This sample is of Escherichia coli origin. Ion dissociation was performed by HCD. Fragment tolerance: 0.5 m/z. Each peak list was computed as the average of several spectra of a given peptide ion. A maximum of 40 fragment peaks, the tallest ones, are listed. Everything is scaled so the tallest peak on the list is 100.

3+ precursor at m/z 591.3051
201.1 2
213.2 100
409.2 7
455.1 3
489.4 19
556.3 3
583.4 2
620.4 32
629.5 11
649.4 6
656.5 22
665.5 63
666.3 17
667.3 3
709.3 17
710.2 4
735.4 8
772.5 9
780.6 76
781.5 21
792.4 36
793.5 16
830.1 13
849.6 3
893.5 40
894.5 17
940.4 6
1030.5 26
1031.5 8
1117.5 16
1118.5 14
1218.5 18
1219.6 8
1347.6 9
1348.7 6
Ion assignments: y5 = 489.4, y6 +M = 620.4, y7 +N(+0.98) = 735.4, y8 +G = 792.4, y9 +T = 893.5, y10 +H = 1030.5, y11 +S = 1117.5, y12 +T = 1218.5, y13 +E = 1347.6, y15^2+ +LV = 780.6, y16^2+ +V = 830.1, b2 +IV = 213.2, y13-18^2+ = 665.5, y8 M+1 = 793.5, y9 M+1 = 894.5, y10 M+1 = 1031.5, y11 M+1 = 1118.5, y12 M+1 = 1219.6, y13 M+1 = 1348.7
Proposed peptides: {"IVLVETSHTGN(+0.98)MGSVAR": "confident, 99%"}
Theoretical neutral mass: 1770.8934 Da; Protein match: tRNA (cytidine/uridine-2'-O-)-methyltransferase TrmJ (trmJ, P0AE01); Protein positions: 7-23; Residues the ladder does not order: L3-V4, G13-R17